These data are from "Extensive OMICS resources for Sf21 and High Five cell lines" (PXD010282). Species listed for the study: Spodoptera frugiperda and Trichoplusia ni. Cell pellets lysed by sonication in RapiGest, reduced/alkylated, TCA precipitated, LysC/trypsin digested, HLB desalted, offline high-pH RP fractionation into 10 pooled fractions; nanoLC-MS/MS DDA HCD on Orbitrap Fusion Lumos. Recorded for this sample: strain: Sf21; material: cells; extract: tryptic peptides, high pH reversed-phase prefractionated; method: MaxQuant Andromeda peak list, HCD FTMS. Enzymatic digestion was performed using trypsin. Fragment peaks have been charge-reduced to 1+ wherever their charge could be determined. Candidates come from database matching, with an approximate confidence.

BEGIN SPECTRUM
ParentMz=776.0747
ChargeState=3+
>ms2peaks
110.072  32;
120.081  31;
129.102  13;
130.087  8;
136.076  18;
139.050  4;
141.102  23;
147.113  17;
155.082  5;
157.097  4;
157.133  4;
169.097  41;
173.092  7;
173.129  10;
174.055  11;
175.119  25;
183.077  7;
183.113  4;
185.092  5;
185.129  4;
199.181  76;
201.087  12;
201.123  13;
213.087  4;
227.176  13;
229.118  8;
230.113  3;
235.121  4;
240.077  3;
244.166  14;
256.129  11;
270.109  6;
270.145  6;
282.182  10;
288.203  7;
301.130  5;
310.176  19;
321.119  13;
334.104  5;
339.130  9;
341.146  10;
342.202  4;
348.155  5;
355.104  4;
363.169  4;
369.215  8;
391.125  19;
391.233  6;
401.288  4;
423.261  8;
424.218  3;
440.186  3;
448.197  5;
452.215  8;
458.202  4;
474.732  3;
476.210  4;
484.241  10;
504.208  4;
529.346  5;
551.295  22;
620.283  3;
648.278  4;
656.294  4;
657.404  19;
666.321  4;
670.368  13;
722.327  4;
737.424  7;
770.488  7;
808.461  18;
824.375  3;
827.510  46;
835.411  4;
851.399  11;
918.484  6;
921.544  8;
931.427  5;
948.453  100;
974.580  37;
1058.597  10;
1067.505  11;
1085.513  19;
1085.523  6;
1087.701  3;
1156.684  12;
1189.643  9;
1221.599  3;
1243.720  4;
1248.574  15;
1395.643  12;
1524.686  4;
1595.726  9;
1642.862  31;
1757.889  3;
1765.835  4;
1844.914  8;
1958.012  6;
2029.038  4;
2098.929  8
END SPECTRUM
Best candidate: ISPALSDPDQIMHIAGTGVLYK
Match confidence: very high, 99%
Calculated mass: 2325.2039 Da | Precursor error: -0.7 ppm | Matched intensity: 27% | Cleavages seen: 14 of 21 | Residues the ladder does not order: I1-S2, P8-I11, G16-V19
Fragment matches: imm. H 110.072, y1-18 129.102, y1-17 130.087, imm. Y 136.076, y1 147.113, a2 173.129, b2-18 183.113, b2 201.123, int(AGT) 230.113, int(SPA) 256.129, int(PAL) 282.182, y2 310.176, int(PDQ) 341.146, b4 369.215, y3 423.261, int(PALSD) 484.241, int(PDQIMH) 722.327, y7 737.424, y8 808.461, y9 921.544, y10 1058.597, y11 1189.643, y15 1642.862, y16 1757.889, y17 1844.914, y18 1958.012, y19 2029.038